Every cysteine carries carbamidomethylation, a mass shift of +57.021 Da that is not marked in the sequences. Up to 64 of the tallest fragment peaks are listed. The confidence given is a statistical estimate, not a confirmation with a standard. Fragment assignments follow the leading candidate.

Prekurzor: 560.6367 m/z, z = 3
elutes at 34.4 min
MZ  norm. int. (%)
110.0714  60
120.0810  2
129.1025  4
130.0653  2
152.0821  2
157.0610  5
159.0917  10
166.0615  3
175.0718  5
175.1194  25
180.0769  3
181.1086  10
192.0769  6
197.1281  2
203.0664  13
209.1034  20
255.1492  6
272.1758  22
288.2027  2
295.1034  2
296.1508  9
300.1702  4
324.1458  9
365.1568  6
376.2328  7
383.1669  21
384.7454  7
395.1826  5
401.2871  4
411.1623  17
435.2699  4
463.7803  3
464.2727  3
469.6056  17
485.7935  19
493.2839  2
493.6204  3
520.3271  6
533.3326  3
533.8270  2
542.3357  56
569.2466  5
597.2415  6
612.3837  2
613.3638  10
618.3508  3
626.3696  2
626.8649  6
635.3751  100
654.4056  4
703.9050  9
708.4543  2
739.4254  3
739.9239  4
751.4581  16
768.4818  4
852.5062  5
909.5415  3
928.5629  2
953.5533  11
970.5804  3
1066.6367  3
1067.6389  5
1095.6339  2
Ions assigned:
| m/z | ion |
|---|---|
| 175.1194 | y1 +R |
| 288.2027 | y2 +L |
| 401.2871 | y3 +L |
| 768.4818 | y6 +PNR |
| 384.7454 | y6 2+ |
| 435.2699 | y7 2+ +T |
| 970.5804 | y8 +T |
| 485.7935 | y8 2+ |
| 542.3357 | y9 2+ +I |
| 635.3751 | y10 2+ +W |
| 703.9050 | y11 2+ +H |
| 469.6056 | y11 3+ |
| 739.4254 | y12 2+ +A |
| 493.2839 | y12 3+ |
| 203.0664 | b2 +SD |
| 411.1623 | b4 +AH |
| 597.2415 | b5 +W |
| 654.4056 | y5-NH3 |
| 751.4581 | y6-NH3 |
| 376.2328 | y6-NH3 2+ |
| 852.5062 | y7-NH3 |
| 953.5533 | y8-NH3 |
| 1066.6367 | y9-NH3 |
| 533.3326 | y9-H2O 2+ |
| 533.8270 | y9-NH3 2+ |
| 626.3696 | y10-H2O 2+ |
| 626.8649 | y10-NH3 2+ |
| 175.0718 | a2 |
| 383.1669 | a4 |
| 569.2466 | a5 |
| 181.1086 | int(AH-CO) |
| 209.1034 | int(AH) |
| 272.1758 | int(WI-CO) |
| 296.1508 | int(HW-CO) |
| 300.1702 | int(WI) |
| 324.1458 | int(HW) |
| 395.1826 | int(AHW) |
| 110.0714 | immonium H |
| 159.0917 | immonium W |
| 493.6204 | y12 3+ M+1 |
| 739.9239 | y12 2+ M+1 |
Peptide: SDAHWITTPNRLLR
Chance of being right: 0.99
Calculated mass: 1678.8903 Da | Explained intensity: 86%

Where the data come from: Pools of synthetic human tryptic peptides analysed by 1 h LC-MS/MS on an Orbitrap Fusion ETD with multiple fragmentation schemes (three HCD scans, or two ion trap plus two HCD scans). Sample conditions: run type: standard. Precursors were fragmented using HCD. Origin: chemical peptide synthesis.